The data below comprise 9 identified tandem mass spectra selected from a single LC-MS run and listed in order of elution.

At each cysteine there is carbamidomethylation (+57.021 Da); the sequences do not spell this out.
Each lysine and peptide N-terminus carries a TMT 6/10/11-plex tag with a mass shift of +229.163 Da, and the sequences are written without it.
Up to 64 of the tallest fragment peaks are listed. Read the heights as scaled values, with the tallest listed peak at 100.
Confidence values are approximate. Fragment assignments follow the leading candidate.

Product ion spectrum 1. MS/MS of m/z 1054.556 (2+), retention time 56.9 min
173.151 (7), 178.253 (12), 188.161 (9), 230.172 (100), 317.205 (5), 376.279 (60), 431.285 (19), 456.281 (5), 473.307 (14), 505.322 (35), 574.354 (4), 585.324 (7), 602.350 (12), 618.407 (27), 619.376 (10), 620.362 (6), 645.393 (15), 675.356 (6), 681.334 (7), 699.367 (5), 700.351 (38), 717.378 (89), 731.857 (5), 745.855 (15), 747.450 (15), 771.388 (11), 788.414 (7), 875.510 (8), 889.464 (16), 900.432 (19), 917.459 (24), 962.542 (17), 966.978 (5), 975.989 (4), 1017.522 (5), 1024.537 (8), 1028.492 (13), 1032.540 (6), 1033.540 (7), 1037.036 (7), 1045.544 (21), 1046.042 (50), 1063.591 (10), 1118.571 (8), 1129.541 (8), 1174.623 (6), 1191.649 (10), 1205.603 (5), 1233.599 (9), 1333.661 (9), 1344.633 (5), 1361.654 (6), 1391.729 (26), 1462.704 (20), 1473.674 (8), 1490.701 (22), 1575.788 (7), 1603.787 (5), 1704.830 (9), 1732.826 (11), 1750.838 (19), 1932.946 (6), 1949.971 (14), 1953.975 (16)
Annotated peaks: 376.279 [y1] | 505.322 [y2] | 618.407 [y3] | 747.450 [y4] | 875.510 [y5] | 962.542 [y6] | 1063.591 [y7] | 1191.649 [y8] | 1391.729 [y10] | 317.205 [b1] | 473.307 [b2] | 602.350 [b3] | 717.378 [b4] | 788.414 [b5] | 917.459 [b6] | 1233.599 [b9] | 1361.654 [b10] | 681.334 [b10^2+] | 1490.701 [b11] | 745.855 [b11^2+] | 1603.787 [b12] | 1732.826 [b13] | 1174.623 [y8-NH3] | 456.281 [b2-NH3] | 585.324 [b3-NH3] | 699.367 [b4-H2O] | 700.351 [b4-NH3] | 771.388 [b5-NH3] | 900.432 [b6-NH3] | 1028.492 [b7-NH3] | 1129.541 [b8-NH3] | 1344.633 [b10-NH3] | 1473.674 [b11-NH3] | 574.354 [a3] | 889.464 [a6] | 1205.603 [a9] | 1333.661 [a10] | 1462.704 [a11] | 1575.788 [a12] | 1704.830 [a13] | 1045.544 [precursor-H2O^2+] | 1046.042 [precursor-NH3^2+] | 230.172 [tag ion]
Peptide matches:
1. SREDAEQTSQEIEK | high, 99%
Backbone bonds with an ion: 13 of 13
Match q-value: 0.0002
Source protein: Short-chain dehydrogenase/reductase SDR (Dhaf_3341, B8G2K9)
Residues: 38-51
Precursor neutral mass: 2107.097 Da

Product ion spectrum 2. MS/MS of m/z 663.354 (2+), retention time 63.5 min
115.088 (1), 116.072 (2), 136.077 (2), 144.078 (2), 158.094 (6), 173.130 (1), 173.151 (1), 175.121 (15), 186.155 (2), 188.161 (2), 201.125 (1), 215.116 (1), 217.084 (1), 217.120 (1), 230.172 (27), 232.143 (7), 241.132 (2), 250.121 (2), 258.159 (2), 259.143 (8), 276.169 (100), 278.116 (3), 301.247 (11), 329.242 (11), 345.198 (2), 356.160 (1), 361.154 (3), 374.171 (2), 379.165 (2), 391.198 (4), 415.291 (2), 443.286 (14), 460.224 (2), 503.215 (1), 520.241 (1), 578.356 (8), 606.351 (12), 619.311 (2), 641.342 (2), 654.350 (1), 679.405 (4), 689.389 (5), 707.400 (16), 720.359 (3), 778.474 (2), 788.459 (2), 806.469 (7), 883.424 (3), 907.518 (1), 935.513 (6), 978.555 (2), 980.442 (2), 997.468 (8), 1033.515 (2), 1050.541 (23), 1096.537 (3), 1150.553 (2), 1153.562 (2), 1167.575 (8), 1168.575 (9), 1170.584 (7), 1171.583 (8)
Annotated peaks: 175.121 [y1] | 276.169 [y2] | 391.198 [y3] | 520.241 [y4] | 619.311 [y5] | 720.359 [y6] | 883.424 [y7] | 997.468 [y8] | 329.242 [b1] | 443.286 [b2] | 606.351 [b3] | 707.400 [b4] | 806.469 [b5] | 935.513 [b6] | 1050.541 [b7] | 158.094 [y1-NH3] | 258.159 [y2-H2O] | 259.143 [y2-NH3] | 374.171 [y3-NH3] | 503.215 [y4-NH3] | 980.442 [y8-NH3] | 689.389 [b4-H2O] | 788.459 [b5-H2O] | 1033.515 [b7-NH3] | 301.247 [a1] | 415.291 [a2] | 578.356 [a3] | 679.405 [a4] | 778.474 [a5] | 907.518 [a6] | 654.350 [precursor-H2O^2+] | 173.130 [internal TV-CO] | 201.125 [internal TV] | 217.084 [internal DT] | 250.121 [internal NY-CO] | 278.116 [internal NY] | 361.154 [internal NYT-H2O] | 379.165 [internal NYT] | 136.077 [imm Y] | 230.172 [tag ion]
Peptide matches:
1. VNYTVEDTR | high, 99%
Backbone bonds with an ion: 8 of 8
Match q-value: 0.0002
Source protein: DNA-directed RNA polymerase subunit alpha (rpoA, B8G1Z4)
Residues: 176-184
Precursor neutral mass: 1324.693 Da

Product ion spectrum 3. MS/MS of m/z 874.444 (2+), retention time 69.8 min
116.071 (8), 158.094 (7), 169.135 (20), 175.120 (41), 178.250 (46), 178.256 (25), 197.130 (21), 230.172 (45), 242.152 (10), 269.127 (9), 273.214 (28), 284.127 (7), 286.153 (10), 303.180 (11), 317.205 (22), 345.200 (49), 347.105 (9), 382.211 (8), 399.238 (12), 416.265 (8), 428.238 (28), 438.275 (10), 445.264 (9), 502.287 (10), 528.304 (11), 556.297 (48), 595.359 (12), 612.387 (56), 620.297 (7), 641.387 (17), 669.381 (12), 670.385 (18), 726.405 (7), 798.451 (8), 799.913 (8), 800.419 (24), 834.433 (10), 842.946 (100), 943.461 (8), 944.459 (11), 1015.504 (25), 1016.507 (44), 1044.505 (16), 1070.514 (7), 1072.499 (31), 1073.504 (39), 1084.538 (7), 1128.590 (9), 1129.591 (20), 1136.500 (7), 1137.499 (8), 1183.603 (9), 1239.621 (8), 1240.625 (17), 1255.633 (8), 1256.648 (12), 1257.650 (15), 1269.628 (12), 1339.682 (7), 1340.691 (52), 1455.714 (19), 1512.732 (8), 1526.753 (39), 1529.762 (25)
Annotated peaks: 175.120 [y1] | 303.180 [y2] | 416.265 [y3] | 612.387 [y5] | 798.451 [y7] | 1015.504 [y9] | 1128.590 [y10] | 1256.648 [y11] | 345.200 [b1] | 620.297 [b3] | 1136.500 [b8] | 158.094 [y1-NH3] | 286.153 [y2-NH3] | 399.238 [y3-NH3] | 595.359 [y5-NH3] | 1239.621 [y11-NH3] | 1339.682 [y12-CH4SO] | 428.238 [b2-CH4SO] | 556.297 [b3-CH4SO] | 669.381 [b4-CH4SO] | 726.405 [b5-CH4SO] | 943.461 [b7-CH4SO] | 1072.499 [b8-CH4SO] | 317.205 [a1] | 284.127 [internal GEP] | 347.105 [internal CGE] | 438.275 [internal PVLQ] | 230.172 [tag ion] | 1073.504 [b8-CH4SO M+1] | 1137.499 [b8 M+1] | 1257.650 [y11 M+1]
Peptide matches:
1. DM[+15.9949]QIGCGEPVLQR | high, 99%
Backbone bonds with an ion: 9 of 12
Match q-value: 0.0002
Source protein: Helicase domain protein (Dhaf_0637, B8FV56)
Residues: 758-770
Precursor neutral mass: 1746.873 Da

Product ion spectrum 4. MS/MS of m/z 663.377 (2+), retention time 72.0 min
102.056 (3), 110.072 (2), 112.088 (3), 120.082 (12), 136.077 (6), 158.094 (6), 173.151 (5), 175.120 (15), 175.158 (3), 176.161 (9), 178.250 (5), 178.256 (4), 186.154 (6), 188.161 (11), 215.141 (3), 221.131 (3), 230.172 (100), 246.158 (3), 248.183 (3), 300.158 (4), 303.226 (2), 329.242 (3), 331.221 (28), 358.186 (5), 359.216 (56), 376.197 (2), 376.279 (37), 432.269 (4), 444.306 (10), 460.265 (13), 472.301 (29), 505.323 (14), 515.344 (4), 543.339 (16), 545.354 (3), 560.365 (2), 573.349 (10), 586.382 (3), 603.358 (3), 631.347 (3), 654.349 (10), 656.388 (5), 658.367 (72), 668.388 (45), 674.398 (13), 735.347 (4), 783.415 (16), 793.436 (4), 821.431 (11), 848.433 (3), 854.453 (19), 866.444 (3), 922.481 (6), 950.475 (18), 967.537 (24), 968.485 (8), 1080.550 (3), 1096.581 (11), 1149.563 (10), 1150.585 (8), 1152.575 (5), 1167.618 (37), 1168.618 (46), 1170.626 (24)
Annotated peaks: 376.279 [y1] | 505.323 [y2] | 668.388 [y3] | 783.415 [y4] | 854.453 [y5] | 967.537 [y6] | 359.216 [b1] | 472.301 [b2] | 543.339 [b3] | 658.367 [b4] | 821.431 [b5] | 950.475 [b6] | 331.221 [a1] | 444.306 [a2] | 515.344 [a3] | 793.436 [a5] | 922.481 [a6] | 300.158 [internal LAD] | 102.056 [imm E] | 136.077 [imm Y] | 230.172 [tag ion]
Peptide matches:
1. ELADYEK | high, 99%
Backbone bonds with an ion: 6 of 6
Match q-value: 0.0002
Source protein: GCN5-related N-acetyltransferase (Dhaf_1688, B8FPS0)
Residues: 27-33
Precursor neutral mass: 1324.739 Da

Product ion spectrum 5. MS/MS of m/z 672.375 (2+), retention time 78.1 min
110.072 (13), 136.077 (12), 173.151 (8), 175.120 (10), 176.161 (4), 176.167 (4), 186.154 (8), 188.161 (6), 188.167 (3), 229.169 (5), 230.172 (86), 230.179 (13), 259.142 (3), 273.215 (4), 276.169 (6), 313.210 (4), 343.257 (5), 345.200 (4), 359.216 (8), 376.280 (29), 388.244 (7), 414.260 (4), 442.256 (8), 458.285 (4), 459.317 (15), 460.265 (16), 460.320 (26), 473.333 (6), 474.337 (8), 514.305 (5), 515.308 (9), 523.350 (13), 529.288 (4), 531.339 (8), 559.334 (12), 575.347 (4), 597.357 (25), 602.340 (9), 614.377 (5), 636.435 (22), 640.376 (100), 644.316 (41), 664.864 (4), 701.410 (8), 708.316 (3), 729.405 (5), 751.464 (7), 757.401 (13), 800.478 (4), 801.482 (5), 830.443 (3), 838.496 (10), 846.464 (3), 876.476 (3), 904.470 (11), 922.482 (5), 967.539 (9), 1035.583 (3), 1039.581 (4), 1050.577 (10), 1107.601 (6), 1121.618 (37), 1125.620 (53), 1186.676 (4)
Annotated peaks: 376.280 [y1] | 523.350 [y2] | 636.435 [y3] | 751.464 [y4] | 838.496 [y5] | 967.539 [y6] | 708.316 [b4] | 442.256 [b2-CH4SO] | 529.288 [b3-CH4SO] | 644.316 [b4-CH4SO] | 757.401 [b5-CH4SO] | 904.470 [b6-CH4SO] | 640.376 [precursor-CH4SO^2+] | 230.172 [tag ion]
Peptide matches:
1. M[+15.9949]ESDLFK | fairly high, 90%
Backbone bonds with an ion: 6 of 6
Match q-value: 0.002
Source protein: Phosphoribosylamine--glycine ligase (purD, B8FP07)
Residues: 299-305
Precursor neutral mass: 1342.735 Da

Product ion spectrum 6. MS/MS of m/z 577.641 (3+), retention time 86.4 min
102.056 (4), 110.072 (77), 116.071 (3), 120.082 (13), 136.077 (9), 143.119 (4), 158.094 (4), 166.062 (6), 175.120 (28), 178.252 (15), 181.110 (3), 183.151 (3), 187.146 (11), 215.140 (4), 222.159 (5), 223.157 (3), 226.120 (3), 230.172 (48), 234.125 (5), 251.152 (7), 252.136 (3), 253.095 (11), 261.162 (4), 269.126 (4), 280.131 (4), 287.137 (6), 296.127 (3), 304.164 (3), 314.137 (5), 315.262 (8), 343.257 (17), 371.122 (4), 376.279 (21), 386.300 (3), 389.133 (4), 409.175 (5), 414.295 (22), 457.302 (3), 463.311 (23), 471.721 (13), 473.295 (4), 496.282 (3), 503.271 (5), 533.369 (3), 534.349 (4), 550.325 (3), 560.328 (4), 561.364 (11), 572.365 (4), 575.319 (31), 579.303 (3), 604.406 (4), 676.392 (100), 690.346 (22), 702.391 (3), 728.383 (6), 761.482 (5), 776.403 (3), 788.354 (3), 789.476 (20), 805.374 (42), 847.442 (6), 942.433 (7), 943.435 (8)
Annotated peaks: 175.120 [y1] | 304.164 [y2] | 575.319 [y5] | 690.346 [y6] | 805.374 [y7] | 942.433 [y8] | 471.721 [y8^2+] | 343.257 [b1] | 414.295 [b2] | 561.364 [b3] | 676.392 [b4] | 789.476 [b5] | 158.094 [y1-NH3] | 287.137 [y2-NH3] | 788.354 [y7-NH3] | 315.262 [a1] | 386.300 [a2] | 533.369 [a3] | 761.482 [a5] | 187.146 [internal TI-CO] | 215.140 [internal TI] | 223.157 [internal LH-CO] | 251.152 [internal LH] | 253.095 [internal HD] | 389.133 [internal DDGT] | 102.056 [imm E] | 110.072 [imm H] | 120.082 [imm F] | 230.172 [tag ion] | 943.435 [y8 M+1]
Peptide matches:
1. LAFDLHDDGTIER | high, 99%
Backbone bonds with an ion: 10 of 12
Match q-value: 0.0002
Source protein: Flagellin (Dhaf_4167, B8FTT3)
Residues: 756-768
Precursor neutral mass: 1729.901 Da

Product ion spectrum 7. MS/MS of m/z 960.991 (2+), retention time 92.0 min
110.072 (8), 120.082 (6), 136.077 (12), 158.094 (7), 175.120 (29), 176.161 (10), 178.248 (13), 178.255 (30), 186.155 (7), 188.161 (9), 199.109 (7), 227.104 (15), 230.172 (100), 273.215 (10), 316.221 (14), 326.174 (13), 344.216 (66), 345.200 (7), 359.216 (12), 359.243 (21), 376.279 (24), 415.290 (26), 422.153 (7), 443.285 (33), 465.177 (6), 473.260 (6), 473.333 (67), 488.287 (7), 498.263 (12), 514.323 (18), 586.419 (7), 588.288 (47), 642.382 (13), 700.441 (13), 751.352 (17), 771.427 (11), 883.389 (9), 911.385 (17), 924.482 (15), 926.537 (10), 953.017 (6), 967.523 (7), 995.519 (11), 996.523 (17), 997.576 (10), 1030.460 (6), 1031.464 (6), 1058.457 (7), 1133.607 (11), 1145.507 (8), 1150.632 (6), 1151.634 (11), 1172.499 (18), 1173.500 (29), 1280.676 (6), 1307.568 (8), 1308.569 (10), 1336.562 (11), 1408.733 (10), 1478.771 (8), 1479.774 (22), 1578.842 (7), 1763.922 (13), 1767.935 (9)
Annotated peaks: 376.279 [y1] | 473.333 [y2] | 586.419 [y3] | 359.216 [b1] | 473.260 [b2] | 588.288 [b3] | 751.352 [b4] | 911.385 [b5] | 1058.457 [b6] | 1172.499 [b7] | 883.389 [a5] | 1030.460 [a6] | 422.153 [internal CFN] | 120.082 [imm F] | 136.077 [imm Y] | 230.172 [tag ion] | 1031.464 [a6 M+1]
Peptide matches:
1. ENDYCFNYLPK | high, 99%
Backbone bonds with an ion: 10 of 10
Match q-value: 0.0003
Source protein: Formate dehydrogenase, alpha subunit (Dhaf_4271, B8FUK6)
Residues: 498-508
Precursor neutral mass: 1919.967 Da

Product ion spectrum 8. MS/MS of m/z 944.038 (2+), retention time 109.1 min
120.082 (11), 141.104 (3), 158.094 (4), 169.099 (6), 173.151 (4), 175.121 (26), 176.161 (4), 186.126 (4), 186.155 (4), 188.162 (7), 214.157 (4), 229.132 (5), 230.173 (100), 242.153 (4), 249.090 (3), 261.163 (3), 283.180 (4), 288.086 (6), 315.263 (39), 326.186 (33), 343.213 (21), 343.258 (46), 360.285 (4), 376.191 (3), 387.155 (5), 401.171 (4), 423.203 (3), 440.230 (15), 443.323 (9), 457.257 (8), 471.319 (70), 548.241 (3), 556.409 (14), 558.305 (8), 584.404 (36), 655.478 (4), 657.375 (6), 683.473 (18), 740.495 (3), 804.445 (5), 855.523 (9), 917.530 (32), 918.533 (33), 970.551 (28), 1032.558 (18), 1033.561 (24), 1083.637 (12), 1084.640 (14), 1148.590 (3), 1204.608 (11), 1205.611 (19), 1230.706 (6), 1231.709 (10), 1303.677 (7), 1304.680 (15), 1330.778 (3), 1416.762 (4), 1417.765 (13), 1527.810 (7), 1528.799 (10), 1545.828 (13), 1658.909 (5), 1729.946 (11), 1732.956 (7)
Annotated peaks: 175.121 [y1] | 343.213 [y3] | 457.257 [y4] | 558.305 [y5] | 657.375 [y6] | 804.445 [y7] | 917.530 [y8] | 1032.558 [y9] | 1204.608 [y11] | 1303.677 [y12] | 1416.762 [y13] | 343.258 [b1] | 471.319 [b2] | 584.404 [b3] | 683.473 [b4] | 740.495 [b5] | 855.523 [b6] | 970.551 [b7] | 1083.637 [b8] | 1230.706 [b9] | 158.094 [y1-NH3] | 229.132 [y2-NH3] | 326.186 [y3-NH3] | 440.230 [y4-NH3] | 1527.810 [y14-NH3] | 315.263 [a1] | 443.323 [a2] | 556.409 [a3] | 655.478 [a4] | 141.104 [internal PA-CO] | 169.099 [internal PA] | 214.157 [internal QL-CO] | 242.153 [internal QL] | 261.163 [internal LF] | 288.086 [internal GDD] | 376.191 [internal DLF] | 387.155 [internal VGDD] | 401.171 [internal GDDL] | 120.082 [imm F] | 230.173 [tag ion] | 918.533 [y8 M+1] | 1033.561 [y9 M+1] | 1084.640 [b8 M+1]
Peptide matches:
1. IQLVGDDLFVTNPAR | high, 99%
Backbone bonds with an ion: 13 of 14
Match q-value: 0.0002
Source protein: Enolase 2 (eno2, Q24MW5)
Residues: 307-321
Precursor neutral mass: 1886.061 Da

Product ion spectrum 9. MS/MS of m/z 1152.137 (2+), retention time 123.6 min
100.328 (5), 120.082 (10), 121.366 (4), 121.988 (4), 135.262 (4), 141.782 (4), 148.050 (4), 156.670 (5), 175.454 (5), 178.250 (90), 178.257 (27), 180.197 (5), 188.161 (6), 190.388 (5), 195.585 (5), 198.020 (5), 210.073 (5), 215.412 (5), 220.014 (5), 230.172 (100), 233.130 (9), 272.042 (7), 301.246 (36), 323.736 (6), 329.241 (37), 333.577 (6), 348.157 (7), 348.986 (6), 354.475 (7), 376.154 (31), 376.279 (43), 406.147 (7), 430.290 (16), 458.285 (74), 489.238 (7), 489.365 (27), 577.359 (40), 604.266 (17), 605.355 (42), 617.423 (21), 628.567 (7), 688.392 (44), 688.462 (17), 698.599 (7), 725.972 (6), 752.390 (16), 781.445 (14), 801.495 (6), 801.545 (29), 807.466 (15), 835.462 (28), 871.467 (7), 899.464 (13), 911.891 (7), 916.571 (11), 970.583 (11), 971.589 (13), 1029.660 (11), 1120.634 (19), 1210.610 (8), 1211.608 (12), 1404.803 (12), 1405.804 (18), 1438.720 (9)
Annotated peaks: 376.279 [y1] | 489.365 [y2] | 617.423 [y3] | 688.462 [y4] | 801.545 [y5] | 916.571 [y6] | 1029.660 [y7] | 1404.803 [y10] | 329.241 [b1] | 458.285 [b2] | 605.355 [b3] | 752.390 [b4] | 899.464 [b5] | 688.392 [b4-CH4SO] | 835.462 [b5-CH4SO] | 1210.610 [b8-CH4SO] | 1438.720 [b10-CH4SO] | 301.246 [a1] | 430.290 [a2] | 577.359 [a3] | 871.467 [a5] | 376.154 [internal PYD] | 489.238 [internal PYDL] | 604.266 [internal PYDLD] | 120.082 [imm F] | 230.172 [tag ion] | 1211.608 [b8-CH4SO M+1] | 1405.804 [y10 M+1]
Peptide matches:
1. VEFM[+15.9949]FPYDLDLAQLK | high, 99%
Backbone bonds with an ion: 12 of 14
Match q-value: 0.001
Source protein: Hydroxypyruvate isomerase (Dhaf_1174, B8G117)
Residues: 36-50
Precursor neutral mass: 2302.259 Da

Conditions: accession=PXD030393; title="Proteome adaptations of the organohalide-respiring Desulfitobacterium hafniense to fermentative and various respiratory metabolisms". Species: Desulfitobacterium hafniense DCB-2. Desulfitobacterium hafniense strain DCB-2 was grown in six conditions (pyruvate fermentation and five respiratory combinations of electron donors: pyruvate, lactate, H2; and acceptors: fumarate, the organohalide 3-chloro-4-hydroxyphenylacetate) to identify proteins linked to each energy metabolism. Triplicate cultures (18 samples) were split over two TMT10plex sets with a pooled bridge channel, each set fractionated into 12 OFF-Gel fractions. Experimental condition: strain: DCB-2; material: cells; extract: OFF-Gel peptide fraction; fraction: 01. Digestion protease: trypsin. Spectra were acquired by HCD fragmentation; the instrument was Orbitrap Fusion Lumos.